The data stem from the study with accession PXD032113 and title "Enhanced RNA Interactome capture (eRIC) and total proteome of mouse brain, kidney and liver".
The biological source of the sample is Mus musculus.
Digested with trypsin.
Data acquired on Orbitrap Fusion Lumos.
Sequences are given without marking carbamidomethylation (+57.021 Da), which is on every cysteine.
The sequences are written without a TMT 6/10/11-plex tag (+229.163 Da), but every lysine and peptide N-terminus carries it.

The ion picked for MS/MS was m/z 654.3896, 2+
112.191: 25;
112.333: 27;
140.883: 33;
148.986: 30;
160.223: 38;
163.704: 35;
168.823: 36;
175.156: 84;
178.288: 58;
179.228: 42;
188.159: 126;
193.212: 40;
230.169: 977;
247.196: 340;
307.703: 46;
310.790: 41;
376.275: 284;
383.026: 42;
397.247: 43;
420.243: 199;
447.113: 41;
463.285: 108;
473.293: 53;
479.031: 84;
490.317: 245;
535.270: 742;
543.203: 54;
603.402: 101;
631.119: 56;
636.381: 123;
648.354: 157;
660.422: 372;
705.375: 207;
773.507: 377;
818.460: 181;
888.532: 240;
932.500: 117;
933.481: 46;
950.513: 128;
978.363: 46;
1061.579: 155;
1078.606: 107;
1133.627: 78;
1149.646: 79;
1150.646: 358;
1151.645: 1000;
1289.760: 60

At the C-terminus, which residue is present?
Lysine, written K.

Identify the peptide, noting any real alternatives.
* W[Trp->Kynurenin]DLGLNK [high, 90%]

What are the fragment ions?
376.275 is y1 +K, 490.317 is y2 +N, 603.402 is y3 +L, 660.422 is y4 +G, 773.507 is y5 +L, 888.532 is y6 +D, 420.243 is b1 +W[Trp->Kynurenin], 535.270 is b2 +D, 648.354 is b3 +L, 705.375 is b4 +G, 818.460 is b5 +L, 932.500 is b6 +N, 473.293 is y2-NH3, 230.169 is whole tag

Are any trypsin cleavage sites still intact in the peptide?
Zero missed sites.